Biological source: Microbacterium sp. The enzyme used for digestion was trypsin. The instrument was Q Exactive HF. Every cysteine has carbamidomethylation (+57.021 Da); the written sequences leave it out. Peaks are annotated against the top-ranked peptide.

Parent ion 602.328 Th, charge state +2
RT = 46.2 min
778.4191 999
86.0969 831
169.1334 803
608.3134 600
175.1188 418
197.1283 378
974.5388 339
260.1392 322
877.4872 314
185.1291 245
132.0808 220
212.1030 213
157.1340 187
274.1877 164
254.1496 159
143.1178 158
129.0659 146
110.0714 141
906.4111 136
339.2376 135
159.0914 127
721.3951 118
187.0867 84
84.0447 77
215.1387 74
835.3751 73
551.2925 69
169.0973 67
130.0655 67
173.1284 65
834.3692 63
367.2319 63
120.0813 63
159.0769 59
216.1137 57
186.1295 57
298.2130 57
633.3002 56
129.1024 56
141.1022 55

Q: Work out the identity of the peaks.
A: y8 (778.4191) | immonium L/I (86.0969) | int PV-CO (169.1334) | y6 (608.3134) | y1 (175.1188) | int PV (197.1283) | y10 (974.5388) | y9 (877.4872) | b3-H2O (212.1030) | int PVG (254.1496) | y7 (721.3951) | y5 (551.2925) | int AP (169.0973) | int PVGI (367.2319) | immonium F (120.0813) | b2 (159.0769) | int AP-CO (141.1022)

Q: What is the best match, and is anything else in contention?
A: {"ASAPVGIGGFATR": 0.99}

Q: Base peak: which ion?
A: m/z 778.4191 is due to y8, that is, the last 8 residues (GIGGFATR), charge 1+.

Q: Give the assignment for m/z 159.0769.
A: m/z 159.0769, ion b2, the first 2 residues (AS), charge 1+.

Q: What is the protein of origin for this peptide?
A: Glycogen debranching protein GlgX (glgX, A0ACD4B1J9, Microbacterium maritypicum), residues 411 to 423.